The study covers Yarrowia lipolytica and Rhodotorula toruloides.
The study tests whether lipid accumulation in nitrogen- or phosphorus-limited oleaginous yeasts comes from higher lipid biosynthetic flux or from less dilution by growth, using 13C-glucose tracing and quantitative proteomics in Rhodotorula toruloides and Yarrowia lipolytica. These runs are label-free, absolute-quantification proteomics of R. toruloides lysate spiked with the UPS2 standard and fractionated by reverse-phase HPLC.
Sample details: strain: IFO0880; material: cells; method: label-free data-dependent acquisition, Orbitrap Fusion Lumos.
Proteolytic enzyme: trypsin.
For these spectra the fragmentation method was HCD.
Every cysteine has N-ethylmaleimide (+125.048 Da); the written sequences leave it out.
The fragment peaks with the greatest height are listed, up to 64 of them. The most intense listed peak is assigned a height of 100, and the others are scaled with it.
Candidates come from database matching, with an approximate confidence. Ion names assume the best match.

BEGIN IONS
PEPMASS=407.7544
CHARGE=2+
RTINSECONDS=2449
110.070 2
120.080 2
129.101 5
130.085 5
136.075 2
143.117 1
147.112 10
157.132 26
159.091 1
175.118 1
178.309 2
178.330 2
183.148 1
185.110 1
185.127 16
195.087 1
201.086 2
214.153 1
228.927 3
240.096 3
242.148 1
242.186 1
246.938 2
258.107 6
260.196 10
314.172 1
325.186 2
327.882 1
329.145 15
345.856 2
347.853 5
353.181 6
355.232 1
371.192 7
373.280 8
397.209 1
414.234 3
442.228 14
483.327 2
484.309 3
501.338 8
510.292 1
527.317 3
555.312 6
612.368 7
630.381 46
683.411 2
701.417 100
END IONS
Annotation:
m/z 147.11: y1 +K
m/z 260.20: y2 +L
m/z 373.28: y3 +L
m/z 501.34: y4 +Q
m/z 630.38: y5 +E
m/z 701.42: y6 +A
m/z 185.13: b2 +IA
m/z 314.17: b3 +E
m/z 442.23: b4 +Q
m/z 555.31: b5 +L
m/z 129.10: y1-H2O
m/z 130.09: y1-NH3
m/z 242.19: y2-H2O
m/z 483.33: y4-H2O
m/z 484.31: y4-NH3
m/z 612.37: y5-H2O
m/z 683.41: y6-H2O
m/z 157.13: a2
m/z 414.23: a4
m/z 527.32: a5
m/z 201.09: internal-AE
m/z 214.15: internal-QL-CO
m/z 240.10: internal-EQ-H2O
m/z 242.15: internal-QL
m/z 258.11: internal-EQ
m/z 329.15: internal-AEQ
m/z 353.18: internal-EQL-H2O
m/z 355.23: internal-QLL
m/z 371.19: internal-EQL
Assignment: IAEQLLK (99%)
Mods: none
Calculated monoisotopic mass: 813.4960 Da
Bonds covered: 6 of 6
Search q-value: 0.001
Order taken from the database: none